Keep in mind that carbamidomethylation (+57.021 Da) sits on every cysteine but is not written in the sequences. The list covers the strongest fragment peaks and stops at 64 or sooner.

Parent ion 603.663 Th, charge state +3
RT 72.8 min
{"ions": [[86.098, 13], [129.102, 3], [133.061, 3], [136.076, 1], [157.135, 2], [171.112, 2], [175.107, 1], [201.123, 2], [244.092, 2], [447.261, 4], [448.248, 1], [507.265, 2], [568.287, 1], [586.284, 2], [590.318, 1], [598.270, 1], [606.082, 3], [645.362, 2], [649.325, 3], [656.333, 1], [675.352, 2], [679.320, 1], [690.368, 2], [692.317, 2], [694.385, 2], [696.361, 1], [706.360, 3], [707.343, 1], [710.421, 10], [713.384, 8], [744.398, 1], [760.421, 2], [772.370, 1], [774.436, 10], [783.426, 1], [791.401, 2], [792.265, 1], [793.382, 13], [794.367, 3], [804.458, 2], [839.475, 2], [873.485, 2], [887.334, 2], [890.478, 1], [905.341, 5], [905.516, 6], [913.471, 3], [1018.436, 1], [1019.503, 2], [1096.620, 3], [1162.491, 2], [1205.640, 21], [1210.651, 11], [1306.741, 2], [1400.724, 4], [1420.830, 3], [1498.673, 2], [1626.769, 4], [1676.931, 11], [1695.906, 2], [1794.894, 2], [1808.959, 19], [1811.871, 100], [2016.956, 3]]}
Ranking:
1. AREAIDKALQPLLQEN - 0.90
Theoretical neutral mass: 1807.9792 Da
Matched intensity: 20%
Backbone bonds with an ion: 6 of 15
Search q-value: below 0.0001
Order not shown by the fragments: A1-D6, K7-Q10, P11-L12
Ions assigned:
  86.098 Imm-L/I
  133.061 y1
  244.092 y2-H2O
  645.362 b12-NH3^2
  656.333 b6
  696.361 y6-NH3
  710.421 b13^2
  713.384 y6
  774.436 b14^2
  1096.620 b10
  1306.741 b12
  1676.931 b15

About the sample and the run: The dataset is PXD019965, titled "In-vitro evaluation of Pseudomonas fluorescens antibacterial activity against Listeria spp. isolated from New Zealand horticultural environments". Taxon: Pseudomonas fluorescens. The sample: material: cells; medium: BHI broth; time: 24 h growth; extract: whole-cell lysate, tryptic digest. Protease: trypsin. Instrument: TripleTOF 6600.